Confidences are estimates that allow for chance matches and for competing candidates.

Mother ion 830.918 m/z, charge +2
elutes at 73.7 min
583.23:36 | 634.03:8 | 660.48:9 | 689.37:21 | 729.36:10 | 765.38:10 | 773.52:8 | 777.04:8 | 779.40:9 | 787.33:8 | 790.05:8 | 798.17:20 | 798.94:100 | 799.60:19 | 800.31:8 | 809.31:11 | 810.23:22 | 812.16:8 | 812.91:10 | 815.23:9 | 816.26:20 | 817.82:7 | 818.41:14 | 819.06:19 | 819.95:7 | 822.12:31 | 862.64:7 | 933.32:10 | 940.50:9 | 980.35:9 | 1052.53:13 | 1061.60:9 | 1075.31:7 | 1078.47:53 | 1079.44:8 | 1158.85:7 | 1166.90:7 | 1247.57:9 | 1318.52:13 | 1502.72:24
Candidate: (tmt)-IEQESFDFFNR (almost certain, 99%)
Theoretical neutral mass: 1659.8096 Da
Organism: Escherichia coli
Neutral mass: 1659.821 Da
Stretches of unproven order: E2-E4, F6-D7, F8-R11
Ion assignments:
- 583.23: y4+
- 729.36: b4+
- 816.26: b5+
- 822.12: p-H2O++
- 1061.60: y8+ or b7-NH3+
- 1078.47: b7+
- 1079.44: b7+ 13C
- 1318.52: y10+

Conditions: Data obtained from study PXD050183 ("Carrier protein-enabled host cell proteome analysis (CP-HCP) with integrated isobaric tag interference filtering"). The sample was taken from Escherichia coli. Conditions of this sample: strain: DH5-alpha; material: cell lysate digest; medium: LB broth. Protease used: trypsin. Acquisition details: instrument Orbitrap Fusion, fragmentation CID. Expect fragment mass errors of up to 0.5 m/z.